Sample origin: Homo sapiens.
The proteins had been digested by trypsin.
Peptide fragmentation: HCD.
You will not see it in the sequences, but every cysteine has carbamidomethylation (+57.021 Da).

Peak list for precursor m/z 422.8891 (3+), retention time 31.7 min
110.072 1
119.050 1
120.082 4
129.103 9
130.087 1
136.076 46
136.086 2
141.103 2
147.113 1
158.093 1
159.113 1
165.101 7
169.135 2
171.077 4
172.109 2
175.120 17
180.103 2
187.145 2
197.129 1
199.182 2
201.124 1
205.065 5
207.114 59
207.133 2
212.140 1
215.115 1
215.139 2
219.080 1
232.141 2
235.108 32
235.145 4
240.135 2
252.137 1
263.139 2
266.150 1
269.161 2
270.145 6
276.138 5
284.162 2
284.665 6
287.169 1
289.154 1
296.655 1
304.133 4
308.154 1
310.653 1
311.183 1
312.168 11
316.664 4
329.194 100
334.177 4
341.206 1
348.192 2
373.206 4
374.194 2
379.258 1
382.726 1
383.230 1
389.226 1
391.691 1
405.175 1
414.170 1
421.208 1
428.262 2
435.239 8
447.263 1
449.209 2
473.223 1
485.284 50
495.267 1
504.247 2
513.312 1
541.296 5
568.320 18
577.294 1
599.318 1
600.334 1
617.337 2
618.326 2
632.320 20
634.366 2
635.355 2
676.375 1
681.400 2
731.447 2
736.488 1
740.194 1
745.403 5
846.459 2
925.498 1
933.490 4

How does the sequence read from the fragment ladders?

The precursor at m/z 422.8891, charge 3+, has a neutral mass of 1265.645 Da.

y ladder, read from the C-terminal end, beginning with water plus a proton (19.018):
y1 175.120: +156.102 = R
y2 232.141: +57.021 = G
y3 329.194: +97.053 = P
y4 428.262: +99.068 = V
y5 485.284: +57.022 = G
y6 632.320: +147.036 = M(+15.99)
y7 745.403: +113.083 = L/I
y8 846.459: +101.056 = T
y9 933.490: +87.031 = S
Remainder from the last y ion to MH+: 333.16 = maybe F + W; order not shown

The b series goes from the N-terminus, and its starting value is a proton (1.007):
b2 235.108: +234.101 = maybe A + Y, or F + S, or H + P; order not shown
b3 334.177: +99.069 = V
b4 421.208: +87.031 = S

The steps fix [234.101 Da]VSTLM[+15.9949]GVPGR, where a mass stands for residues that they leave open. L = Leu or Ile.

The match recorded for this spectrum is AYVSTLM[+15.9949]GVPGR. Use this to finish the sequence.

AY weighs 234.100, for the gap of 234.101.
Whole peptide: calculated 1265.644 Da, measured 1265.645.

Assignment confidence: high
Peak annotations:
- y3, 329.194
- a2, 207.114
- y5, 485.284
- Imm-Y, 136.076
- b2, 235.108
- y6, 632.320
- y6-CH4SO, 568.320
- y1, 175.120
- y3-NH3, 312.168
- y3(2+), 165.101
- y6-CH4SO(2+), 284.665
- int. M[+15.9949]G, 205.065
- y7, 745.403
- b3, 334.177
- int. M[+15.9949]GV, 304.133
- y6(2+), 316.664
- int. YV-CO, 235.145
- y7(2+), 373.206
- y9, 933.490
- b5-H2O, 504.247
- int. TL-CO, 187.145
- int. STLM[+15.9949], 449.209
- y4, 428.262
- int. TL, 215.139
- int. VP-CO, 169.135
- y8, 846.459
- y2, 232.141
- b6-H2O, 617.337
- int. YV, 263.139
- y2-NH3, 215.115
- y1-NH3, 158.093
- b4, 421.208
- y7-CH4SO(2+), 341.206
- int. VP, 197.129
- y3-H2O, 311.183
- y6-NH3(2+), 308.154